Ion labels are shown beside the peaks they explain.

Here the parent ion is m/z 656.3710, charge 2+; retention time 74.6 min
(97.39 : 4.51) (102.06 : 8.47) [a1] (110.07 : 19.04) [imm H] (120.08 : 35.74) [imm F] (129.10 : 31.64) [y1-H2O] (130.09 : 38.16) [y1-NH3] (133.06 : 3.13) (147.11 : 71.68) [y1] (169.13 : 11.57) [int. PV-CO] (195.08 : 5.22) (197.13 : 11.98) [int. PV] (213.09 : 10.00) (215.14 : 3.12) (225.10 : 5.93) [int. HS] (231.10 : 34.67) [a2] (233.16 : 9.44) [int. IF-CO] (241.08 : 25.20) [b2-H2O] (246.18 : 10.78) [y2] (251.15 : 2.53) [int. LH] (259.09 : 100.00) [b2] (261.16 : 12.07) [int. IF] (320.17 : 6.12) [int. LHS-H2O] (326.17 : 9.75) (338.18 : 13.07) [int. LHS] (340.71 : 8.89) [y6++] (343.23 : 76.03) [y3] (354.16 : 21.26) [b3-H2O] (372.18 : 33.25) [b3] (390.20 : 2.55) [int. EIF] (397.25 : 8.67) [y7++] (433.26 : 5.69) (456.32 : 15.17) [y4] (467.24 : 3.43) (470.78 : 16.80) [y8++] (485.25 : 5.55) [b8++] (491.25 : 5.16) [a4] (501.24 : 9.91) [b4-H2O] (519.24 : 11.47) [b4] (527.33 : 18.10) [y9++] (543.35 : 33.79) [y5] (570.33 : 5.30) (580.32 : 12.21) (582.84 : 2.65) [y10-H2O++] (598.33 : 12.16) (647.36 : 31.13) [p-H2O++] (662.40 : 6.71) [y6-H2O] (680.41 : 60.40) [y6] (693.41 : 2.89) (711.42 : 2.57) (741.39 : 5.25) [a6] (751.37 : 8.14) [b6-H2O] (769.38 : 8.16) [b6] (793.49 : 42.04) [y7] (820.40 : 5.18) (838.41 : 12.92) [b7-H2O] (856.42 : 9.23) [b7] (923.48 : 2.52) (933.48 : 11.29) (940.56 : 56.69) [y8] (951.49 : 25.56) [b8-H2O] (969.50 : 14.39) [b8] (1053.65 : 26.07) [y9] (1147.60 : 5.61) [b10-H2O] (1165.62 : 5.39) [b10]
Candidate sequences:
#1 EEIFLHSLPVK | 99%
Precursor mass error: +3.1 ppm; Share of listed intensity explained: 91%; Bond coverage: 9 of 10; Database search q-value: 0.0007; Protein: Small ribosomal subunit protein uS5 (RPS2, P25443); Location: 54-64; Organism: Saccharomyces cerevisiae; Specificity: one end was not made by the enzyme; Residues whose order the peaks leave open: none

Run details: The biological source of the sample is Saccharomyces cerevisiae. Experimental condition: strain: BY4741; material: cells; genotype: NAT3-protein A tagged; treatment: bait Nat3p (NatB); extract: IgG affinity purification of translating ribosomes (sel-TRAP). The proteins underwent trypsin digestion. Acquisition: HCD on Q Exactive.